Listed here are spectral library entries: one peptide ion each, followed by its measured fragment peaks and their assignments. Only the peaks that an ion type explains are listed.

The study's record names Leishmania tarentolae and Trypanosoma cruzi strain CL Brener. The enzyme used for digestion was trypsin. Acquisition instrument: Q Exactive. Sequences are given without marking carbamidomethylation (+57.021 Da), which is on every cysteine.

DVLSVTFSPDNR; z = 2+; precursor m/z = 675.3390
187.108[53.1] <a2>;
201.125[10.3] <int(LS)>;
215.104[40.0] <b2>;
289.163[37.9] <y2>;
328.186[12.2] <b3>;
397.212[34.0] <b4-H2O>;
415.221[11.0] <b4>;
501.244[16.1] <y4>;
588.273[12.5] <y5>;
735.344[37.5] <y6>;
836.395[100.0] <y7>;
935.462[35.9] <y8>;
1022.493[55.3] <y9>
Reliability: high

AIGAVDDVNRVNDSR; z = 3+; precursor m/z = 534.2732
157.133[59.2] <a2>;
185.128[12.6] <b2>;
242.149[7.8] <b3>;
262.149[53.4] <y2>;
480.253[3.9] <y8++>;
537.770[4.2] <y9++>;
595.284[4.0] <y10++>;
644.812[8.8] <y11++>;
645.315[10.5] <y11++ 13C>;
680.331[4.3] <y12++>;
700.334[2.4] <y13-NH3++>;
708.842[100.0] <y13++>
Reliability: high

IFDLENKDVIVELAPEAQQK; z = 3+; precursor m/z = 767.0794
185.165[2.3] <int(VI-CO)>;
201.124[2.9] <int(DL-CO)>;
213.160[2.5] <int(VI)>;
215.139[2.3] <int(LE-CO)>;
227.103[4.9] <int(PE)>;
229.118[10.0] <int(DL)>;
233.165[9.4] <a2>;
243.135[2.3] <int(LE)>;
257.161[2.2] <y2-H2O>;
258.146[2.6] <y2-NH3>;
261.161[4.8] <b2>;
275.172[3.3] <y2>;
298.141[6.6] <int(APE)>;
342.203[5.8] <int(IVE)>;
350.686[17.6] <y6++>;
376.187[8.1] <b3>;
385.219[3.4] <y3-H2O>;
386.203[6.1] <y7++>;
403.231[3.1] <y3>;
426.199[7.3] <int(PEAQ)>;
457.241[2.4] <y4-NH3>;
474.269[12.7] <y4>;
488.246[2.8] <b8++>;
537.778[4.9] <b9++>;
554.258[5.9] <int(PEAQQ)>;
594.320[5.1] <b10++>;
603.314[4.7] <y5>;
618.312[2.9] <b5>;
643.857[3.0] <b11++>;
682.351[3.3] <y6-H2O>;
683.336[5.0] <y6-NH3>;
699.367[2.4] <b12-H2O++>;
700.364[100.0] <y6>;
708.376[2.7] <b12++>;
715.325[2.8] <b6-NH3>;
732.357[2.4] <b6>;
771.401[34.0] <y7>;
860.451[2.2] <b7>;
884.486[15.5] <y8>;
975.480[11.9] <b8>;
995.521[2.7] <y9-H2O>;
1013.526[14.3] <y9>;
1057.531[2.8] <b9-NH3>;
1074.548[38.5] <b9>;
1112.598[8.1] <y10>;
1170.609[2.5] <b10-NH3>;
1187.634[30.3] <b10>;
1286.701[5.0] <b11>;
1415.746[8.5] <b12>
Reliability: high